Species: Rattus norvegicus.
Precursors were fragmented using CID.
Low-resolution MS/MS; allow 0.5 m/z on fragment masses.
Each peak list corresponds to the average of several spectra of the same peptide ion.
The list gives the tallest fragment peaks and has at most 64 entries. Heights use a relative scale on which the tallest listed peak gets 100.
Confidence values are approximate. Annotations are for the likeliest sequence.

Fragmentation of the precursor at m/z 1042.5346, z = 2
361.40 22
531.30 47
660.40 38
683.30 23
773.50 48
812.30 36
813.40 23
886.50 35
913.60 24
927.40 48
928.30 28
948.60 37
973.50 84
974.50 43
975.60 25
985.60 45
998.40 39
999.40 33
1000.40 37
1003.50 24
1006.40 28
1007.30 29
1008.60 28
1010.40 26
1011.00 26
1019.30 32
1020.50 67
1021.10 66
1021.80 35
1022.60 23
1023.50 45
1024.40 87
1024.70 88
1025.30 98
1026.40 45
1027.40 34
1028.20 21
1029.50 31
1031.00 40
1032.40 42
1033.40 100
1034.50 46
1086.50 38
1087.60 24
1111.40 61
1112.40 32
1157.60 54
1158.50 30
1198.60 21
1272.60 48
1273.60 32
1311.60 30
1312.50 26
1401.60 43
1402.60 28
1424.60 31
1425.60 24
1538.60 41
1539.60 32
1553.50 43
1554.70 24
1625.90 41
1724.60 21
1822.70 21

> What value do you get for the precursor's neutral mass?
2083.055 Da, where the mass equals 2 times (m/z − 1.00728).

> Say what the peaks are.
361.40 [y3] | 531.30 [y5] | 660.40 [y6] | 773.50 [y7] | 886.50 [y8] | 973.50 [y9] | 1086.50 [y10] | 1157.60 [y11] | 1272.60 [y12] | 1401.60 [y13] | 1538.60 [y14] | 1625.90 [y15] | 913.60 [y17++] | 985.60 [y19++] | 683.30 [b8] | 812.30 [b9] | 927.40 [b10] | 998.40 [b11] | 1111.40 [b12] | 1198.60 [b13] | 1311.60 [b14] | 1424.60 [b15] | 1553.50 [b16] | 1822.70 [b19] | 1033.40 [prec-H2O++] | 813.40 [b9 iso1] | 928.30 [b10 iso1] | 974.50 [y9 iso1] | 1087.60 [y10 iso1] | 1112.40 [b12 iso1] | 1158.50 [y11 iso1] | 1273.60 [y12 iso1] | 1312.50 [b14 iso1] | 1402.60 [y13 iso1] | 1425.60 [b15 iso1] | 1539.60 [y14 iso1] | 1554.70 [b16 iso1]

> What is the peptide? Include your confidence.
GGGSSLSHEDALSLLEGLVSR
Conf.: confident
Alternatives: none close

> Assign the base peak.
The m/z 1033.40 peak is prec-H2O++, meaning the whole peptide after loss of water.

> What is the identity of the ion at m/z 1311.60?
m/z 1311.60, ion b14, the first 14 residues (GGGSSLSHEDALSL), charge 1+.